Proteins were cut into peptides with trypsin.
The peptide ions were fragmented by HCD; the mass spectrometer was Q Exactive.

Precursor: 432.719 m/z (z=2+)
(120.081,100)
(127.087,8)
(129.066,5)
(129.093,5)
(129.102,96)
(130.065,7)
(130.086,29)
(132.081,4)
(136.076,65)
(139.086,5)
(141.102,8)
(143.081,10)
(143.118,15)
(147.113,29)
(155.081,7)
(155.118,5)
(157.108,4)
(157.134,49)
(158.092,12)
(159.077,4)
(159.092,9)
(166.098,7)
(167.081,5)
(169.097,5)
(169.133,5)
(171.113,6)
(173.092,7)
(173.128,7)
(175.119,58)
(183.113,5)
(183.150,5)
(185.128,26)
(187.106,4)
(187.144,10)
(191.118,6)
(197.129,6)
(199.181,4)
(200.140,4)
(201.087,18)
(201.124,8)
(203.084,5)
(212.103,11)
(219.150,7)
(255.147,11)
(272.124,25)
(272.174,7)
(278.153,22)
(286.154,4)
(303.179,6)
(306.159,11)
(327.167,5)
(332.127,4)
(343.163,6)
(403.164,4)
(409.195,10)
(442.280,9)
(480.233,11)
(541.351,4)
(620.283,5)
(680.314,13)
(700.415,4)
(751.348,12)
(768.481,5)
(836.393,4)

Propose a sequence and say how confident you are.
LAAEAMMK
Posterior probability: 99%

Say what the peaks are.
129.102 [y1-H2O]; 130.086 [y1-NH3]; 147.113 [y1]; 157.134 [a2]; 185.128 [b2]; 272.124 [AAE internal]; 278.153 [y2]; 332.127 [EAM internal]; 343.163 [AAEA internal]; 403.164 [AEAM internal]; 409.195 [y3]; 480.233 [y4]; 680.314 [y6]; 751.348 [y7]

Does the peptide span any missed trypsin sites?
There are none.

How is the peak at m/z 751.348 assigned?
The ion observed at m/z 751.348 is y7. It represents the last 7 residues (AAEAMMK), charge 1+.

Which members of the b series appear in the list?
b2.